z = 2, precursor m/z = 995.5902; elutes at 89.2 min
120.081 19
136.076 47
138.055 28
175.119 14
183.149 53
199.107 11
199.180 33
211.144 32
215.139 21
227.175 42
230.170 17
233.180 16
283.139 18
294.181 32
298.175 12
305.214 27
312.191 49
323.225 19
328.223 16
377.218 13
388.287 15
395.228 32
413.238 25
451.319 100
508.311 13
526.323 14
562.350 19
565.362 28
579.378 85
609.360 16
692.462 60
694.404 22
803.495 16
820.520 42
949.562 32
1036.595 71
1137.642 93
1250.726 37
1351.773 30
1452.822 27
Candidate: LLTPITTLTSEQIQK(+304.21) [near certain]
Bond coverage: 12 of 14; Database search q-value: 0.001; Species: Homo sapiens; Precursor neutral mass: 1989.166 Da; Order taken from the database: P4-I5
Ion assignments:
ion	m/z
internal-PI-CO	183.15
internal-TP	199.11
a(2)	199.18
internal-PI	211.14
internal-LT	215.14
b(2)	227.18
internal-LTP-H2O	294.18
cleaved tag	305.21
internal-LTP	312.19
b(3)	328.22
internal-TPIT	413.24
y(1)	451.32
internal-PITTL	526.32
y(2)-NH3	562.35
y(2)	579.38
y(3)	692.46
y(4)-NH3	803.50
y(4)	820.52
y(5)	949.56
y(6)	1036.60
y(7)	1137.64
y(8)	1250.73
y(9)	1351.77
y(10)	1452.82

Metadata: The sample derives from Homo sapiens. The proteins were cleaved with trypsin. Spectra from Orbitrap Exploris 480, fragmentation method HCD.